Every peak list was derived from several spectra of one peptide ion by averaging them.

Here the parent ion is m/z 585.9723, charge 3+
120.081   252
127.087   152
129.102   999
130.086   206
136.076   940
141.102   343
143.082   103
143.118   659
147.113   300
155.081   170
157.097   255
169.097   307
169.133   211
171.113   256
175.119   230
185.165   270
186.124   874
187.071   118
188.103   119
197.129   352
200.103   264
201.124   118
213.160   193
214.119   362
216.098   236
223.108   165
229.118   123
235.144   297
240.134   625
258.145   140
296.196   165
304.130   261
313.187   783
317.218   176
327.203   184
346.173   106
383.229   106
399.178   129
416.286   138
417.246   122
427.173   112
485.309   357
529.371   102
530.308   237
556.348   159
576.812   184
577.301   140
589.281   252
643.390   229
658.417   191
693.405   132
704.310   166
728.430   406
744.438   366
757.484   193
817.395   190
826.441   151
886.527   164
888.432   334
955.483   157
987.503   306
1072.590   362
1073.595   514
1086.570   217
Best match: AVTN[Deamidated]SPVVVALDYHNR
Certainty: confident, 99%
Chemical formula: C77H122N22O25; Theoretical neutral mass: 1754.8951 Da; Backbone bonds with an ion: 8 of 15; Protein match: Orotidine 5'-phosphate decarboxylase (pyrF, P08244); Taxon: Escherichia coli; Residues the ladder does not order: A1-V2, T3-V7, Y13-N15
Matched peaks: 136.076 imm Y | 143.118 a2 | 171.113 b2 | 175.119 y1 | 296.196 int(PVV) | 383.229 int(SPVV) | 589.281 y4 | 704.310 y5 | 817.395 y6 | 888.432 y7 | 987.503 y8 | 1086.570 y9

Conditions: The sample analysed here came from Escherichia coli. Precursor fragmentation: HCD.